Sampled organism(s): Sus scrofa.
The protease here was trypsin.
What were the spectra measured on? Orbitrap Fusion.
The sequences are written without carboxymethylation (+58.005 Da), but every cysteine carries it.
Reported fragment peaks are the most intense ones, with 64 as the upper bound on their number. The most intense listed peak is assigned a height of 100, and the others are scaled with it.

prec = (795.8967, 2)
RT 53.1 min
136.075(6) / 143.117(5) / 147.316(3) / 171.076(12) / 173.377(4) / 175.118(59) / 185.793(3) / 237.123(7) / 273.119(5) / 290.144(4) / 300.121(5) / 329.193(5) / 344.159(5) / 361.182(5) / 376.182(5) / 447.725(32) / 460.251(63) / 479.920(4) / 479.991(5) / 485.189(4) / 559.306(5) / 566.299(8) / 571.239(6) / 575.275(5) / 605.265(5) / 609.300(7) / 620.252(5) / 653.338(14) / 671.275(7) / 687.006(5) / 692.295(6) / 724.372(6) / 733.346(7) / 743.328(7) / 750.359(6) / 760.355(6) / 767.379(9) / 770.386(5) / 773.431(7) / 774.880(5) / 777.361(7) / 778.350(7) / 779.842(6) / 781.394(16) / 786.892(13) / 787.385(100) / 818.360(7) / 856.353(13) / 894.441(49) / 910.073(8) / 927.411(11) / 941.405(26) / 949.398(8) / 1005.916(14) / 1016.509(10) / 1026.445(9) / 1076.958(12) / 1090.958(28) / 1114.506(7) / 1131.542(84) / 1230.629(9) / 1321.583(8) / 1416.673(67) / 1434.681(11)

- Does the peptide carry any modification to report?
  Modifications to report: none.

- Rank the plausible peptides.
  RIGIFGENEDVADR (99%)

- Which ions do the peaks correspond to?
  - 175.12: y_1
- 273.12: y_2-NH3
- 290.14: y_2
- 344.16: y_3-NH3
- 361.18: y_3
- 460.25: y_4
- 575.28: y_5
- 773.43: b_7
- 786.89: prec-H2O^2
- 787.39: prec-NH3^2
- 818.36: y_7
- 1016.51: b_9
- 1114.51: b_10-NH3
- 1131.54: b_10
- 1321.58: y_12
- 1416.67: b_13
- 1434.68: y_13